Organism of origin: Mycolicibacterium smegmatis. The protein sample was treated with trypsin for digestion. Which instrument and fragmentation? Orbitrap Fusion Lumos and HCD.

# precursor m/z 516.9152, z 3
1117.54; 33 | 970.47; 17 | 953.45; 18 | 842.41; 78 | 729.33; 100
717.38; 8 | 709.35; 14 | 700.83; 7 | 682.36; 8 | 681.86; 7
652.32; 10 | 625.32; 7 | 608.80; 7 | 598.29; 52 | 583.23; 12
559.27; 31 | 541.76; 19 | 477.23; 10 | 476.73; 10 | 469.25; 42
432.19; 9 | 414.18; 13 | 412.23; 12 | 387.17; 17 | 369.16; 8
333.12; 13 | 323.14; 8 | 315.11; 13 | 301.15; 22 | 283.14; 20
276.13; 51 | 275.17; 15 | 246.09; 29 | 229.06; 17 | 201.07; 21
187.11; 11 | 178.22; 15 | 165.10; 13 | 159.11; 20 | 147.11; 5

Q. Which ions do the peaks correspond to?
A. y1 +K = 147.11, y2 +Q = 275.17, y3 +H = 412.23, y4 +G = 469.25, y5 +E = 598.29, y6 +M = 729.33, y7 +I = 842.41, y8 +Q = 970.47, y9 +F = 1117.54, y9++ = 559.27, y10++ +V = 608.80, y11++ +S = 652.32, y12++ +N = 709.35, b2 +MN = 246.09, b3 +S = 333.12, b4 +V = 432.19, y8-NH3 = 953.45, y8-H2O++ = 476.73, y8-NH3++ = 477.23, y12-NH3++ = 700.83, b2-NH3 = 229.06, b3-H2O = 315.11, b4-H2O = 414.18, internal-SV-CO = 159.11, internal-SV = 187.11, internal-FQ = 276.13, internal-NSV-H2O = 283.14, internal-NSV = 301.15, internal-GHQ = 323.14

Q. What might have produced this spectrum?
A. MNSVFQIMEGHQK
ID confidence: 99%

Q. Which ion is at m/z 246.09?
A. mz=246.09; ion=b2; description=the first 2 residues (MN), charge 1+

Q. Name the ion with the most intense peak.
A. The ion y6 gives the peak at m/z 729.33; it corresponds to the last 6 residues (MEGHQK), charge 1+.